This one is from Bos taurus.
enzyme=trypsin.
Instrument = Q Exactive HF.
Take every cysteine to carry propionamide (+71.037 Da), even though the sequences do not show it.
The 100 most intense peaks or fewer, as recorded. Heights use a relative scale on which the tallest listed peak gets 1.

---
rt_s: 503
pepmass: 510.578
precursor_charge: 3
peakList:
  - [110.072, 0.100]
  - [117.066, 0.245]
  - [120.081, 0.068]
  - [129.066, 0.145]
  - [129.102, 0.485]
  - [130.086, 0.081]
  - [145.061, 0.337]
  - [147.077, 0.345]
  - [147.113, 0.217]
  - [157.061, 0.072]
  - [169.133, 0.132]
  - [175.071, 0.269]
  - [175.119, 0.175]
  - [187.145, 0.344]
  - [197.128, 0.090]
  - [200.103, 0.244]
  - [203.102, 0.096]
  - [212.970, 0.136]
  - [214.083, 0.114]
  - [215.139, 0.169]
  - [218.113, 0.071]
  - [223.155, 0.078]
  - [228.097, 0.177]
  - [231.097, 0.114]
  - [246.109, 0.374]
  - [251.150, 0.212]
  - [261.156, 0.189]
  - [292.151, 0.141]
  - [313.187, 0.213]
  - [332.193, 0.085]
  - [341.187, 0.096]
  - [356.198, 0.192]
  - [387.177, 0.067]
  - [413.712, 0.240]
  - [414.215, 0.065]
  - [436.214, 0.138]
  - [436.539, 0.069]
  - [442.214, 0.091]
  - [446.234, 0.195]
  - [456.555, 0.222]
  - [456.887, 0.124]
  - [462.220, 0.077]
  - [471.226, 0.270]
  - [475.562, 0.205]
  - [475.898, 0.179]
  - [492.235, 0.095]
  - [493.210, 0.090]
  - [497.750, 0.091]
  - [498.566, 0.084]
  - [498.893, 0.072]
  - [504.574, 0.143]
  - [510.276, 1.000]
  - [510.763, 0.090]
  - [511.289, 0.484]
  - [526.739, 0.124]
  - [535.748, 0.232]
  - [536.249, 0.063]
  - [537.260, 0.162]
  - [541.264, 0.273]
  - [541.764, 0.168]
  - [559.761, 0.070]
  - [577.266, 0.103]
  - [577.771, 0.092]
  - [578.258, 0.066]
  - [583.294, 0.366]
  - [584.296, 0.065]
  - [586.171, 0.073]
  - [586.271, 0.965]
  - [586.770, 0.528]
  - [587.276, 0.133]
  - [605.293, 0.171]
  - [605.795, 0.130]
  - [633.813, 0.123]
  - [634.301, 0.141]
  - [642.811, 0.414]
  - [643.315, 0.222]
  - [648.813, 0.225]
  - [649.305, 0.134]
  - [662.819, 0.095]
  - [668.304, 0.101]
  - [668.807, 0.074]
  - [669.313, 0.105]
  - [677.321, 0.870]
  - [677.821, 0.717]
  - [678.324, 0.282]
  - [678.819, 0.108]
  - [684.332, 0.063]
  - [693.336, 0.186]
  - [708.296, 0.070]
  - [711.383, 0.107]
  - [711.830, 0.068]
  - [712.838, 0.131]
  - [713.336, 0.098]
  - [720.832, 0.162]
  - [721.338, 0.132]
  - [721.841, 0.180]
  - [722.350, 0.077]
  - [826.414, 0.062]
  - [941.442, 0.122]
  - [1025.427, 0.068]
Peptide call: SGTLTEDDKHNNAK, probability 0.99
Modifications: none
Elemental formula: C61H100N20O26
Bonds covered: 12 of 13
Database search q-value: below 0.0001
Source protein: Plastin-3 (PLS3, A7E3Q8)
Protein positions: 574-587
Neutral mass: 1528.712 Da
Matched peaks:
y10++: 586.271
y10++ isotope: 586.770
y1-H2O+: 129.102
y11++: 642.811
b3+: 246.109
y5+: 583.294
TL-CO internal: 187.145
b2+: 145.061
y8++: 471.226
a2+: 117.066
y7++: 413.712
y9++: 535.748
y11++ isotope: 643.315
y1+: 147.113
y4+: 446.234
y6++: 356.198
y12++: 693.336
y13++: 721.841
b3-H2O+: 228.097
TL internal: 215.139
precursor-H2O+++: 504.574
y5++: 292.151
y11-NH3++: 634.301
y10++ 2nd isotope: 587.276
y13-H2O++: 712.838
y9-H2O++: 526.739
y11-H2O++: 633.813
y8+: 941.442
TE internal: 231.097
y6+: 711.383
y10-H2O++: 577.266
immonium H: 110.072
y13-H2O++ isotope: 713.336
TE-CO internal: 203.102
b4-H2O+: 341.187
y10-H2O++ isotope: 577.771
TL-H2O internal: 197.128
y3+: 332.193
y1-NH3+: 130.086
y8-H2O++: 462.220
a3+: 218.113
y7++ isotope: 414.215
y5+ isotope: 584.296
y12-H2O++: 684.332
y9++ isotope: 536.249
y7+: 826.414